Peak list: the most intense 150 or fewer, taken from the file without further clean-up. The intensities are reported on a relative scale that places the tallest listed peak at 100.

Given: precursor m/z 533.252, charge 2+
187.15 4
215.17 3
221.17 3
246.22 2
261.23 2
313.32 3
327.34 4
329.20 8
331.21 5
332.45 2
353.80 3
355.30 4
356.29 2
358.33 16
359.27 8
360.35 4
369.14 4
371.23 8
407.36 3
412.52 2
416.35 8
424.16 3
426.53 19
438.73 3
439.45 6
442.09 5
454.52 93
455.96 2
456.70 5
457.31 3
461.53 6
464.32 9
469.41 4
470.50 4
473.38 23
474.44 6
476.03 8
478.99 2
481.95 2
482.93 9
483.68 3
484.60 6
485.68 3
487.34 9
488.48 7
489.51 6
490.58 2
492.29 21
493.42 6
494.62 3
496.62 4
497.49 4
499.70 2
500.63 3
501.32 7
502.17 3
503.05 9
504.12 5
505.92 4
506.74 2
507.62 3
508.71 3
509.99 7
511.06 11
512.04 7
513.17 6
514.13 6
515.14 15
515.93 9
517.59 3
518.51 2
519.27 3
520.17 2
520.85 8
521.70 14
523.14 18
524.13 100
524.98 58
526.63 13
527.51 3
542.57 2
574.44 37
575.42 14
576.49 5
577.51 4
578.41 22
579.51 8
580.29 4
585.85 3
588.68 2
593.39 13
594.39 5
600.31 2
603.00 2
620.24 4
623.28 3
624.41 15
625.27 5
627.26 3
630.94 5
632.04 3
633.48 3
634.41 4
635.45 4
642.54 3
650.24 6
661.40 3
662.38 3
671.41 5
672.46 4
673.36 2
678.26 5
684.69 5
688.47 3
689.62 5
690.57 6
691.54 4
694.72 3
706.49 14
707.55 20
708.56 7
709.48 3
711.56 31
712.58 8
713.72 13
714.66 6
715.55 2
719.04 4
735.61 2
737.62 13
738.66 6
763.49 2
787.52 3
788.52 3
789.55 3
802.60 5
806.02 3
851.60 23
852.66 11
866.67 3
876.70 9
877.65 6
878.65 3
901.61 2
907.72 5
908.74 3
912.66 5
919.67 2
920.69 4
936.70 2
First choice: DVNYTGPGSR
Estimated confidence: 0.98
Modifications: none; Molecular formula: C44H68N14O17; Calculated mass: 1064.4887 Da; Backbone bonds with an ion: 6 of 9; Observed mass: 1064.489 Da; Order not fixed by the main ion series: P7-R10
Matched peaks:
- y4, 416.35
- y5 +G, 473.38
- y6 +T, 574.44
- y7 +Y, 737.62
- y8 +N, 851.60
- y8++, 426.53
- y9++ +V, 476.03
- b3 +DVN, 329.20
- b4 +Y, 492.29
- b5 +T, 593.39
- a4, 464.32
- precursor-H2O++, 524.13
- b4 13C, 493.42
- y6 13C, 575.42
- b5 13C, 594.39
- y7 13C, 738.66
- y8 13C, 852.66

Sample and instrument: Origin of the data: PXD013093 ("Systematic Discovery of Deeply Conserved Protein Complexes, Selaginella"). Sample: Selaginella moellendorffii. Experimental condition: run type: fraction series; material: green tissue; extract: native protein extract, size exclusion chromatography; fraction: SEC fraction 12. Proteolytic enzyme: trypsin. Instrument for these spectra: Orbitrap Fusion Lumos. Fragment masses are of low resolution, good to about 0.5 m/z.